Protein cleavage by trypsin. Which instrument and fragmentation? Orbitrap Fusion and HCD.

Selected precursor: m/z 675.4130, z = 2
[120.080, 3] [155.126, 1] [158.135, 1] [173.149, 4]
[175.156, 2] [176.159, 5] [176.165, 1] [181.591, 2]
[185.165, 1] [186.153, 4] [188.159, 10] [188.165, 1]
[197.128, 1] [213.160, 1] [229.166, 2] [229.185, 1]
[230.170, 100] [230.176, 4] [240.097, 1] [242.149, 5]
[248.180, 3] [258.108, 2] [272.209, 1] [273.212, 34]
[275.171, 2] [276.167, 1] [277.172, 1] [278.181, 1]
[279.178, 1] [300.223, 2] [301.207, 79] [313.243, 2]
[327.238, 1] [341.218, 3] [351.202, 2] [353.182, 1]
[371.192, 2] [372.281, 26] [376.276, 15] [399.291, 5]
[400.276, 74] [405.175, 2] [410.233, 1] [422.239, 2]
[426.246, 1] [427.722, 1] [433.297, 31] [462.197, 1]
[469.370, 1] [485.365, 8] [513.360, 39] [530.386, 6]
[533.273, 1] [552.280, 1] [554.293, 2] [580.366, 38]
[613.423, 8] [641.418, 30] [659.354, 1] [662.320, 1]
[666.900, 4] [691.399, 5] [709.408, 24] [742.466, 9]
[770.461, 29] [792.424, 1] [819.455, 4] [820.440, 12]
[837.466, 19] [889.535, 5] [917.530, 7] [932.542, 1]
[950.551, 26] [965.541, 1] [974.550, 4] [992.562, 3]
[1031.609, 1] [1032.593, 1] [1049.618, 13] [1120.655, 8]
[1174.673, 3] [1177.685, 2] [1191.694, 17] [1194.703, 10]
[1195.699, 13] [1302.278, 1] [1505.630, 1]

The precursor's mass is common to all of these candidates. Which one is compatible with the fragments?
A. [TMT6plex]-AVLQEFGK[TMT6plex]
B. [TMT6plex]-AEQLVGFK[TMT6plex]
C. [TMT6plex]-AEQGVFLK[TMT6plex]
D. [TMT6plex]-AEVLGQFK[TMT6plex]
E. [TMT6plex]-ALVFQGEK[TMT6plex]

A
b and y ions matched to peaks: 14 for A, 6 for B, 4 for C, 4 for D and 6 for E.

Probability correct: 99%
Ion assignments:
imm. F 120.080
internal-VL-CO 185.165
internal-VL 213.160
intact tag 230.170
internal-QE-H2O 240.097
internal-LQ 242.149
internal-QE 258.108
a1 273.212
b1 301.207
internal-VLQ 341.218
internal-LQE-H2O 353.182
internal-LQE 371.192
a2 372.281
y1 376.276
b2 400.276
internal-QEF 405.175
y5-H2O++ 410.233
y2 433.297
internal-QEFG 462.197
a3 485.365
b3 513.360
y3 580.366
a4 613.423
b4 641.418
p-NH3++ 666.900
y4-H2O 691.399
y4 709.408
a5 742.466
b5 770.461
y5-H2O 819.455
y5-NH3 820.440
y5 837.466
a6 889.535
b6 917.530
y6-H2O 932.542
y6 950.551
b7 974.550
y7-H2O 1031.609
y7-NH3 1032.593
y7 1049.618